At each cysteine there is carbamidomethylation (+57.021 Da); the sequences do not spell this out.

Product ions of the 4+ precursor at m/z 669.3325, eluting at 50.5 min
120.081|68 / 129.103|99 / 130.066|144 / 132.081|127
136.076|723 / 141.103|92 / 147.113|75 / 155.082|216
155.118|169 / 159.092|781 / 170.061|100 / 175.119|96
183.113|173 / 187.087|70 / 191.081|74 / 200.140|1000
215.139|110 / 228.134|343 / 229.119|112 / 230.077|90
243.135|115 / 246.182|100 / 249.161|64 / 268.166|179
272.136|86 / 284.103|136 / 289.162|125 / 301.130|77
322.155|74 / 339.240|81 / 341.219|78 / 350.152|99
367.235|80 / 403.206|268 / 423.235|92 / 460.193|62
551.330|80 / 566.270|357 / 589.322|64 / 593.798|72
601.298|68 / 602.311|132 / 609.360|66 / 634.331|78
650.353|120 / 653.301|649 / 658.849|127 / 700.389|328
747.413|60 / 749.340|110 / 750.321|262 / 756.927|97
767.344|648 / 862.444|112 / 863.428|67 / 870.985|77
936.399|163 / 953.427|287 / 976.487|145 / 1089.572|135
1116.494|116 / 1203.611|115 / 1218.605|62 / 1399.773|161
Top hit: NIITHAPNLDNIELYWNSYNNR
Probability: 98%
Modifications: none; Formula: C119H176N34O37; Calculated monoisotopic mass: 2673.2936 Da; Mass error: +2.7 ppm; Intensity explained: 67%; Backbone bonds with an ion: 14 of 21; Organism: Homo sapiens; Observed mass: 2673.301 Da
Labelled peaks:
120.081|68 ? / 129.103|99 ? / 130.066|144 ? / 132.081|127 ?
136.076|723 immonium Y / 141.103|92 ? / 147.113|75 ? / 155.082|216 ?
155.118|169 ? / 159.092|781 immonium W / 170.061|100 ? / 175.119|96 y1
183.113|173 ? / 187.087|70 ? / 191.081|74 ? / 200.140|1000 a2
215.139|110 internal IT / 228.134|343 b2 / 229.119|112 internal LD / 230.077|90 internal DN
243.135|115 internal IE / 246.182|100 ? / 249.161|64 ? / 268.166|179 ?
272.136|86 y2-NH3 / 284.103|136 ? / 289.162|125 y2 / 301.130|77 internal WN
322.155|74 internal YW-CO / 339.240|81 ? / 341.219|78 b3 / 350.152|99 internal YW
367.235|80 ? / 403.206|268 y3 / 423.235|92 internal ITHA / 460.193|62 ?
551.330|80 ? / 566.270|357 y4 / 589.322|64 ? / 593.798|72 b11-NH3++
601.298|68 ? / 602.311|132 b11++ / 609.360|66 ? / 634.331|78 ?
650.353|120 ? / 653.301|649 y5 / 658.849|127 b12++ / 700.389|328 ?
747.413|60 b7 / 749.340|110 y6-H2O / 750.321|262 y6-NH3 / 756.927|97 ?
767.344|648 y6 / 862.444|112 ? / 863.428|67 ? / 870.985|77 ?
936.399|163 y7-NH3 / 953.427|287 y7 / 976.487|145 ? / 1089.572|135 b10
1116.494|116 y8 / 1203.611|115 b11 / 1218.605|62 ? / 1399.773|161 ?

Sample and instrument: The sample analysed here came from Homo sapiens. The sample was digested using trypsin. The fragmentation method was HCD.